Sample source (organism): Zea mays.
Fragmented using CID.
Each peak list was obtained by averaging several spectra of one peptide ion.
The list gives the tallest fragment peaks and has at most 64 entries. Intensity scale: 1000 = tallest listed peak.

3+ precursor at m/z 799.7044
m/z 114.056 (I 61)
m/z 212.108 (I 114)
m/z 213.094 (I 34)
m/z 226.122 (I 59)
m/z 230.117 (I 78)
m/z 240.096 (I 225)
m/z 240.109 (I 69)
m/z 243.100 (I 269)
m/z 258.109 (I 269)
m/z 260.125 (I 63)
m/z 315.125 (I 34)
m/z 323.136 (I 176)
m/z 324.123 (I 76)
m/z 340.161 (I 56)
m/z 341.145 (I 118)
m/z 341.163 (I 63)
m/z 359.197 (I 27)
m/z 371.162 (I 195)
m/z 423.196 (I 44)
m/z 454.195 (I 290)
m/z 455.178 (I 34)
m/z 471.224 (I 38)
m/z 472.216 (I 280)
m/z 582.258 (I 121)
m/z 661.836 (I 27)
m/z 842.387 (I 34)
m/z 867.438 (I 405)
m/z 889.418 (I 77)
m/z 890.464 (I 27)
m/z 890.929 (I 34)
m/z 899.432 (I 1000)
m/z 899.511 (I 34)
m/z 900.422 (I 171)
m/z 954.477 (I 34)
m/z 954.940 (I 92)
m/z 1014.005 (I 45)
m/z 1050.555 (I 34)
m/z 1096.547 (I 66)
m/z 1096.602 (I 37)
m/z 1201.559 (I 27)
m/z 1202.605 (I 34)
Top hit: (+42.01)-AEQTQPQGEGGASPKHESLM(+15.99)EK
Estimated confidence: fairly high
Lower-ranked matches: nothing close
Modified residues: acetylation on the N-terminus and oxidation on M20; Formula: C98H157N29O39S; Theoretical neutral mass: 2396.0914 Da; Explained intensity: 79%
Peak labels: b1 = 114.06; internal QT-H2O = 212.11; internal QP = 226.12; internal QT = 230.12; internal EQ-H2O = 240.10; b2 = 243.10; internal EQ = 258.11; y4-NH3 2+ = 260.13; y3-CH4SO = 359.20; b3 = 371.16; y3 = 423.20; b4-H2O = 454.20; b4-NH3 = 455.18; b4 = 472.22; b5-H2O = 582.26; y16-NH3 2+ = 842.39; y17-CH4SO 2+ = 867.44; y7 = 889.42; y17-NH3 2+ = 890.93; y17 2+ = 899.43; y18-H2O 2+ = 954.48; y18-NH3 2+ = 954.94; y19 2+ = 1014.01; y9-CH4SO = 1050.56; y9-H2O = 1096.55